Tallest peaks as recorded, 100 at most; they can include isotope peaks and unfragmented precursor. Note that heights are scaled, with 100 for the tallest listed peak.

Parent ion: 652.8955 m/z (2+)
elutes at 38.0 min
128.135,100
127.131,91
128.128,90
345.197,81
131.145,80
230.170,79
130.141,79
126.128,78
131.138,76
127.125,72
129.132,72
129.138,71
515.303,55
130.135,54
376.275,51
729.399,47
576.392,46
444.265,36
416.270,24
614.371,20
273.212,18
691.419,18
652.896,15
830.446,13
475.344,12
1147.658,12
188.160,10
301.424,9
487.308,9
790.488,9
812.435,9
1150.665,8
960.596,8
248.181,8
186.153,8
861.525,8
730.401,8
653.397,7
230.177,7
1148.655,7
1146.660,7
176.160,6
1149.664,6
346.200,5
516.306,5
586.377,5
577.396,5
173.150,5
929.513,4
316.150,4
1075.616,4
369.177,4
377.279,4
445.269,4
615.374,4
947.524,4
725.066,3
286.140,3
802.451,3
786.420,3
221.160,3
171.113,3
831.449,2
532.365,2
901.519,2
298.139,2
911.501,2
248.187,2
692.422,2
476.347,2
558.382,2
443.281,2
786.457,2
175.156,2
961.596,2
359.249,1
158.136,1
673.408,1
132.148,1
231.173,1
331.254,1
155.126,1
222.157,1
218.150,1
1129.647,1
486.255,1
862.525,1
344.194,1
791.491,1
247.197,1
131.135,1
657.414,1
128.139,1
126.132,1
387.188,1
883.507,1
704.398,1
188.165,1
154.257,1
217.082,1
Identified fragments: 376.275 (y1+), 475.344 (y2+), 576.392 (y3+), 691.419 (y4+), 790.488 (y5+), 861.525 (y6+), 960.596 (y7+), 345.197 (b1+), 444.265 (b2+), 515.303 (b3+), 614.371 (b4+), 729.399 (b5+), 830.446 (b6+), 929.513 (b7+), 359.249 (y1-NH3+), 558.382 (y3-H2O+), 673.408 (y4-H2O+), 812.435 (b6-H2O+), 911.501 (b7-H2O+), 416.270 (a2+), 487.308 (a3+), 586.377 (a4+), 802.451 (a6+), 901.519 (a7+), 652.896 (parent++), 171.113 (internal VA), 217.082 (internal DT), 286.140 (internal AVD), 298.139 (internal VDT-H2O), 316.150 (internal VDT), 387.188 (internal AVDT), 230.170 (intact tag), 126.128 (tag reporter), 126.132 (tag reporter), 127.125 (tag reporter), 127.131 (tag reporter), 128.128 (tag reporter), 128.135 (tag reporter), 128.139 (tag reporter), 129.132 (tag reporter), 129.138 (tag reporter), 130.135 (tag reporter), 130.141 (tag reporter), 131.135 (tag reporter), 131.138 (tag reporter), 131.145 (tag reporter), 132.148 (tag reporter isotope), 231.173 (intact tag isotope), 346.200 (b1+ isotope), 377.279 (y1+ isotope), 445.269 (b2+ isotope), 476.347 (y2+ isotope), 516.306 (b3+ isotope), 577.396 (y3+ isotope), 615.374 (b4+ isotope), 653.397 (parent++ isotope), 692.422 (y4+ isotope), 730.401 (b5+ isotope), 791.491 (y5+ isotope), 831.449 (b6+ isotope), 862.525 (y6+ isotope), 961.596 (y7+ isotope)
Proposed sequence: (tmt)-DVAVDTVK(tmt)
Certainty: very high
Mods: a TMT 6/10/11-plex tag on the N-terminus and a TMT 6/10/11-plex tag on K8
Elemental formula: C52[13C]8H103N11[15N]2O18
Mass error: +0.9 ppm
Share of listed intensity explained: 90%
Cleavages seen: 7 of 7
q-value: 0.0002
Taxon: Mus musculus
Neutral mass: 1303.776 Da
Residues whose order the peaks leave open: none

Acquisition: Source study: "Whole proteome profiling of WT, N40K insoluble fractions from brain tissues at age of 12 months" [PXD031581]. The biological material was derived from Mus musculus. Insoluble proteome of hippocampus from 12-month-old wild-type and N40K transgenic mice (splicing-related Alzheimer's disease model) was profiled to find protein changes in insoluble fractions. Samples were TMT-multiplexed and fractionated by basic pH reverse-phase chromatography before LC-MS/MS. Recorded for this sample: run type: fraction series; material: hippocampus; time: 12 months of age; extract: RIPA-insoluble fraction (8 M urea, 2% SDS); tmt mix: wild type and N40K transgenic; fraction: 33. The protein sample was treated with trypsin for digestion. MS2 spectra: HCD, acquired on Q Exactive HF.